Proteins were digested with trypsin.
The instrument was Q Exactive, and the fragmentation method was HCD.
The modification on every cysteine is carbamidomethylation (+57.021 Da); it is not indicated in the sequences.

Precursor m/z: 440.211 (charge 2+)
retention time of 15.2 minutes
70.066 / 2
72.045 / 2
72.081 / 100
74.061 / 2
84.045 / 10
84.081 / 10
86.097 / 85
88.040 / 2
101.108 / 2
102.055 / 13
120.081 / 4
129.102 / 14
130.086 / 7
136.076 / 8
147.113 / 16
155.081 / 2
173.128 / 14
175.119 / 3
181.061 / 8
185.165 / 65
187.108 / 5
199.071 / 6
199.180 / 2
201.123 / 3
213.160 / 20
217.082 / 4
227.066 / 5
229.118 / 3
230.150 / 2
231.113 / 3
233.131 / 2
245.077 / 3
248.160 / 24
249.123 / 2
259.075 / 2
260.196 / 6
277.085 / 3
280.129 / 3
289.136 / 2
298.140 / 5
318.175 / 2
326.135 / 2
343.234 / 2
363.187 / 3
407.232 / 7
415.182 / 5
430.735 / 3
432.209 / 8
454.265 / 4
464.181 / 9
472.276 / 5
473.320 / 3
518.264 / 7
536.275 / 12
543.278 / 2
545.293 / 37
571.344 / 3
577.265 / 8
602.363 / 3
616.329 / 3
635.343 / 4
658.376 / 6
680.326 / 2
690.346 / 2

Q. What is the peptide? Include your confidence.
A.
- EDVEM[Oxidation]LK (99%)

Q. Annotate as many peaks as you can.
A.
m/z 147.113: y1+
m/z 260.196: y2+
m/z 407.232: y3+
m/z 536.275: y4+
m/z 635.343: y5+
m/z 318.175: y5++
m/z 245.077: b2+
m/z 129.102: y1-H2O+
m/z 130.086: y1-NH3+
m/z 343.234: y3-CH4SO+
m/z 472.276: y4-CH4SO+
m/z 518.264: y4-H2O+
m/z 571.344: y5-CH4SO+
m/z 227.066: b2-H2O+
m/z 326.135: b3-H2O+
m/z 102.055: a1+
m/z 217.082: a2+
m/z 201.123: internal VE-CO
m/z 229.118: internal VE
m/z 259.075: internal EM[Oxidation]-H2O
m/z 277.085: internal EM[Oxidation]
m/z 72.081: Imm-V
m/z 84.045: Imm-E-H2O
m/z 84.081: Imm-K-NH3
m/z 86.097: Imm-L/I
m/z 88.040: Imm-D
m/z 101.108: Imm-K

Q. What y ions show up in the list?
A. y1, y2, y3, y4 and y5.

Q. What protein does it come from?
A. Putative S-layer protein (Anamo_1931, I4BZ10, Acetomicrobium mobile), residues 86 to 92; the same sequence is also encoded elsewhere (other genes: 1).

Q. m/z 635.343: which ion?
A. The identity of the m/z 635.343 peak is y5+: the last 5 residues (VEMLK), charge 1+.